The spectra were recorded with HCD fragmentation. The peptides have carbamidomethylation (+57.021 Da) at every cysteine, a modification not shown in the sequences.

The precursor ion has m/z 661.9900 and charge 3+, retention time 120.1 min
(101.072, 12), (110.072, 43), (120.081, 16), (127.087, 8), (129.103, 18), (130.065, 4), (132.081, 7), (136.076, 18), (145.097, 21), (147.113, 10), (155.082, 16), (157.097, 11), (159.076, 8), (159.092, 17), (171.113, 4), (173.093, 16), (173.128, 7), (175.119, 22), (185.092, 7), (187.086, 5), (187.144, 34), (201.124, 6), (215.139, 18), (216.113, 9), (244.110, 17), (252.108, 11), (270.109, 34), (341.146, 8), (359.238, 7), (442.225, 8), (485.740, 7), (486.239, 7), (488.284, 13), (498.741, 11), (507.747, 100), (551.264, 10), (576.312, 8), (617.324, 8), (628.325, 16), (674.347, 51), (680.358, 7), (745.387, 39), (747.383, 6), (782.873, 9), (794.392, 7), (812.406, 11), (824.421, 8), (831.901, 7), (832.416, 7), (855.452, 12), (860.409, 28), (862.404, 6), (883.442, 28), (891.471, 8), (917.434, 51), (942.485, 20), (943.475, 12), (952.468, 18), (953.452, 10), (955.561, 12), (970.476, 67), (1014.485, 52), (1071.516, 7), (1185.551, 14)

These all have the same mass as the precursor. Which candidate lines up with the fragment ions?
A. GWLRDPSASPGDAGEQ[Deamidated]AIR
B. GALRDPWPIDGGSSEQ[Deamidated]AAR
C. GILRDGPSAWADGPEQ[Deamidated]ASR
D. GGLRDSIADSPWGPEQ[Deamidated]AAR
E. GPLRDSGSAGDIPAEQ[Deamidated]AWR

Option A.

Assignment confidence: 99%
Peak annotations: 507.747: y(10)++, 970.476: b(9), 1014.485: y(10), 674.347: y(6), 917.434: y(9), 745.387: y(7), 270.109: internal-PGD, 860.409: y(8), 883.442: b(8), 175.119: y(1), 942.485: a(9), 952.468: b(9)-H2O, 244.110: b(2), 159.092: Imm-W, 155.082: internal-PG, 628.325: b(5), 488.284: y(4), 855.452: a(8), 498.741: y(10)-H2O++, 812.406: b(7), 157.097: internal-PS-CO, 551.264: y(11)++, 953.452: b(9)-NH3, 216.113: a(2), 617.324: y(5), 341.146: internal-PGDA, 127.087: internal-PG-CO, 159.076: internal-SA, 442.225: b(8)++, 185.092: internal-PS, 359.238: y(3), 486.239: b(9)++ isotope, 794.392: b(7)-H2O, 485.740: b(9)++